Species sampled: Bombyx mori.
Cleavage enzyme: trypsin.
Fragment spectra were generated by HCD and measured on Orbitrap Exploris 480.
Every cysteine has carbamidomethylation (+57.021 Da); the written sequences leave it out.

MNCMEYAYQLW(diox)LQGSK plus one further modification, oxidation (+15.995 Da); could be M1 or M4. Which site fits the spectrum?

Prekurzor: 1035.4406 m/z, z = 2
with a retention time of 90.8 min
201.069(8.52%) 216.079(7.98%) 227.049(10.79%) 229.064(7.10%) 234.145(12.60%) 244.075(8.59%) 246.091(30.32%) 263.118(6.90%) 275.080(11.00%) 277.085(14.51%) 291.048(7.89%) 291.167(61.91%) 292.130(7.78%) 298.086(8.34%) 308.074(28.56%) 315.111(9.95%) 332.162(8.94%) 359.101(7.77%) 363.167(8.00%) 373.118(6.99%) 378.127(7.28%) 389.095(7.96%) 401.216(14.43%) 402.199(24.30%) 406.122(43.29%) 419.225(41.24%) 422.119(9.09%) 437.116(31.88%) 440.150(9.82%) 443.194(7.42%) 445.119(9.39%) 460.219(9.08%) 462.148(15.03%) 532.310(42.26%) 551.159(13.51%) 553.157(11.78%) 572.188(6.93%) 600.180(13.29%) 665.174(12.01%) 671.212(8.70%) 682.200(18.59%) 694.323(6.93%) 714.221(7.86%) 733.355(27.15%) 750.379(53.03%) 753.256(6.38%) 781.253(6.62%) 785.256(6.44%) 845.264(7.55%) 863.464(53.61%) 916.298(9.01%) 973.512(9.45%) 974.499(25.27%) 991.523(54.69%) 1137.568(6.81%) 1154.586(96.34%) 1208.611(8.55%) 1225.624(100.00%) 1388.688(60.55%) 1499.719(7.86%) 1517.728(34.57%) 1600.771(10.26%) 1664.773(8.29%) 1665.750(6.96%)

Modified at M4: MNCM(ox)EYAYQLW(diox)LQGSK. There is a fit between b2 at 246.091, b3 at 406.122 and y13 at 1664.773 and M4, and none between b2 at 246.091, b3 at 406.122 and y13 at 1664.773 and M1.

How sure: 90%
Peak identities:
* 1225.624 = y10
* 1154.586 = y9
* 291.167 = y3
* 1388.688 = y11
* 991.523 = y8
* 863.464 = y7
* 750.379 = y6
* 406.122 = b3
* 532.310 = y5
* 419.225 = y4
* 1517.728 = y12
* 437.116 = int CM(ox)E
* 246.091 = b2
* 308.074 = int CM(ox)
* 733.355 = y6-NH3
* 974.499 = y8-NH3
* 402.199 = y4-NH3
* 682.200 = b5
* 277.085 = int M(ox)E
* 401.216 = y4-H2O
* 551.159 = int NCM(ox)E
* 600.180 = int CM(ox)EY
* 234.145 = y2
* 665.174 = b5-NH3
* 553.157 = b4
* 275.080 = int NC
* 1600.771 = y13-CH4SO
* 440.150 = int M(ox)EY
* 973.512 = y8-H2O
* 422.119 = int NCM(ox)
* 460.219 = int QLW(diox)
* 916.298 = b7
* 332.162 = int LW(diox)
* 1664.773 = y13
* 363.167 = int AYQ
* 389.095 = b3-NH3
* 1499.719 = y12-H2O
* 292.130 = int YQ
* 845.264 = b6
* 378.127 = a3
* 229.064 = b2-NH3
* 1137.568 = y9-NH3